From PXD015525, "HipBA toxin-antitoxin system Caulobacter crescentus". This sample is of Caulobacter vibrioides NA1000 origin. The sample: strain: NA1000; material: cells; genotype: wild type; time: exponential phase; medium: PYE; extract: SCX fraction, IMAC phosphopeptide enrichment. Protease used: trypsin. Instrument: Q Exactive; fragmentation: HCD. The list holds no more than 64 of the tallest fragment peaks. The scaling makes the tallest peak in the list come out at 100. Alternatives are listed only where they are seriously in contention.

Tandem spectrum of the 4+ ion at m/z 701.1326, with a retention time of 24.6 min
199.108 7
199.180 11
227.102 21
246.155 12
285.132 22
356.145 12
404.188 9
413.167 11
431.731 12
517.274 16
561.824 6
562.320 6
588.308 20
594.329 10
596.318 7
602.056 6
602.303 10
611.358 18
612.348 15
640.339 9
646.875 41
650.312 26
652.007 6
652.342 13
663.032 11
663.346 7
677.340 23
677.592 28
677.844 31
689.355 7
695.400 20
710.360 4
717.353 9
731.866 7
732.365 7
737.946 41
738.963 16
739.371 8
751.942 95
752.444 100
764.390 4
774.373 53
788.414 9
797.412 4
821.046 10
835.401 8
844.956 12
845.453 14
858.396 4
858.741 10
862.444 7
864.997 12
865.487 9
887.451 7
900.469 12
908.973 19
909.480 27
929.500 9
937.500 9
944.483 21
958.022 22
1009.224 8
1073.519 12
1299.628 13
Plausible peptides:
- AADRIRPSAIAVAPIPEEGLGEAINDR, good, 90%
Molecular formula: C120H201N37O40 | Calculated mass: 2800.4832 Da | Mass error: +6.5 ppm | Backbone bonds with an ion: 13 of 26 | Source protein: Threonylcarbamoyl-AMP synthase (CCNA_03501, A0A0H3CDG1) | Taxon: Caulobacter vibrioides | Precursor neutral mass: 2800.501 Da
Ion assignments:
ion	m/z
y3	404.188
y4	517.274
y5	588.308
y6	717.353
y7	774.373
y8	887.451
y9	944.483
y10	1073.519
y12	1299.628
y12++	650.312
b11++	561.824
b12++	611.358
b13++	646.875
b14++	695.400
b15++	751.942
b17++	864.997
b18++	929.500
b19++	958.022
internal PEE	356.145
internal PEEG	413.167
b15++ 13C	752.444